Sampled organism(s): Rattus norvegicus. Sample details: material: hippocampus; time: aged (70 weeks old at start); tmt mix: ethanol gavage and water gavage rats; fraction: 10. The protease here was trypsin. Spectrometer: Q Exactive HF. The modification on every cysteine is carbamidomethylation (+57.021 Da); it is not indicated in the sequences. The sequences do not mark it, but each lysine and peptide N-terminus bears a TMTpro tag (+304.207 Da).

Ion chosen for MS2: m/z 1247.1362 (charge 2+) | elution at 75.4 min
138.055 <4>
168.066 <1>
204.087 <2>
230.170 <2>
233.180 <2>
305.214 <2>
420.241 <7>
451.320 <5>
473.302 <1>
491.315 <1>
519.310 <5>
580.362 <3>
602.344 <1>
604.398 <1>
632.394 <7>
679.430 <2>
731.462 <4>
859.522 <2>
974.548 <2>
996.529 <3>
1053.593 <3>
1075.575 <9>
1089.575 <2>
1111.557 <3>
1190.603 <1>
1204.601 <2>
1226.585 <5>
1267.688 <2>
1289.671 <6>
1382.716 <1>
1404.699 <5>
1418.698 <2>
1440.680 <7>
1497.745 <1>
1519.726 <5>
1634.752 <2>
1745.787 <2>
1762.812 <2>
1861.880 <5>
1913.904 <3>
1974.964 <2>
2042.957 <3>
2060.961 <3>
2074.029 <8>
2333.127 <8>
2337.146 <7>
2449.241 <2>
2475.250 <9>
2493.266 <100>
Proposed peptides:
1) DVIVQDDDVDCTLVEK with a sodium ion in place of a proton (+21.982 Da) (unlocalised) 0.90
Organism: Rattus norvegicus; Neutral mass: 2492.258 Da
Fragment ions: 305.214 (tag ion), 420.241 (b1), 451.320 (y1), 491.315 (a2), 519.310 (b2), 580.362 (y2), 604.398 (a3), 632.394 (b3), 679.430 (y3), 731.462 (b4), 859.522 (b5), 974.548 (b6), 1053.593 (y6), 1089.575 (b7), 1190.603 (y7), 1204.601 (b8), 1289.671 (y8), 1404.699 (y9), 1440.680 (b10), 1519.726 (y10), 1634.752 (y11), 1745.787 (y12-NH3), 1762.812 (y12), 1861.880 (y13), 1913.904 (b14), 1974.964 (y14), 2042.957 (b15), 2074.029 (y15), 2493.266 (p)